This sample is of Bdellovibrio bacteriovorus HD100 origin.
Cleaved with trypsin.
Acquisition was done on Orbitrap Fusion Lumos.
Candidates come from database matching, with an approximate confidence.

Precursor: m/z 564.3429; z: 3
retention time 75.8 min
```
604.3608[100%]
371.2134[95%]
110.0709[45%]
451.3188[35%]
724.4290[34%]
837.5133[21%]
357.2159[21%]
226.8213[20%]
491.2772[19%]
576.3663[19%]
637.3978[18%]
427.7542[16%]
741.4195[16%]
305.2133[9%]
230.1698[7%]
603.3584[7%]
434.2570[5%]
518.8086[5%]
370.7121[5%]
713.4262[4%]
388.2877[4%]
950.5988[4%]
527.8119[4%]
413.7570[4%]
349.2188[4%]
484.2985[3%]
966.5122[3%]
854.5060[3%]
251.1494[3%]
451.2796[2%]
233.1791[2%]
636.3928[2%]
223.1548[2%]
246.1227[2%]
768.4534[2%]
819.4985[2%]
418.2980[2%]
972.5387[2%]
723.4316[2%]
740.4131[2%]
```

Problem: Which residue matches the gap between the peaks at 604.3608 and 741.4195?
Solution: The difference is 137.0587, which corresponds to histidine (H), residue mass 137.0589.

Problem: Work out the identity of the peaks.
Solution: 451.3188 y(1); 637.3978 y(2); 724.4290 y(3); 837.5133 y(4); 950.5988 y(5); 434.2570 b(1); 491.2772 b(2); 604.3608 b(3); 741.4195 b(4); 371.2134 b(4)(2+); 854.5060 b(5); 427.7542 b(5)(2+); 484.2985 b(6)(2+); 527.8119 b(7)(2+); 819.4985 y(4)-H2O; 518.8086 b(7)-H2O(2+); 576.3663 a(3); 713.4262 a(4); 223.1548 internal IH-CO; 251.1494 internal IH; 110.0709 immonium H; 305.2133 cleaved tag

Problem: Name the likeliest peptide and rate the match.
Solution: (+304.21)-EGIHLLSWK(+304.21) [99%]

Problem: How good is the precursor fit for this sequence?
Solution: The calculated m/z comes out at 564.3427, for an error of +0.3 ppm.